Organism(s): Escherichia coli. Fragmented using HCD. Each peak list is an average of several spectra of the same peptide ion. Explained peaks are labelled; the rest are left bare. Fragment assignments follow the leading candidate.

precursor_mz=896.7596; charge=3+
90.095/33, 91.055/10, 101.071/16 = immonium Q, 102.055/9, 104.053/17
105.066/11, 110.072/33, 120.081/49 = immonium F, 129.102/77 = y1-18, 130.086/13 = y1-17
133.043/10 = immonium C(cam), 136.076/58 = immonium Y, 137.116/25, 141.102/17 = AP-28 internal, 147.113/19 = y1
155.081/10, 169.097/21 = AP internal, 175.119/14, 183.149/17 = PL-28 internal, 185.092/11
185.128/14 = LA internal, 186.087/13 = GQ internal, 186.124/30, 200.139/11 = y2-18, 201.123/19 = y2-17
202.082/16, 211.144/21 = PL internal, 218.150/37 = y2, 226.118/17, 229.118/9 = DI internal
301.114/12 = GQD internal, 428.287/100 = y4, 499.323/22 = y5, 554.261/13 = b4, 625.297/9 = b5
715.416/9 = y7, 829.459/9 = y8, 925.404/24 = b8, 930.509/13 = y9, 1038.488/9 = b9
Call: FDKYAGQDIVSN[Deamidated]ASC[Carbamidomethyl]TTNCLAPLAK
Posterior probability: 90%
Could also be: none
Mods: deamidation on N12 and carbamidomethylation on C15
Chemical formula: C115H182N30O40S2
Monoisotopic mass: 2687.2571 Da
Share of listed intensity explained: 73%
Protein match: Glyceraldehyde-3-phosphate dehydrogenase A (gapA, P0A9B2)
Position in protein: 136-160
Protein's organism: Escherichia coli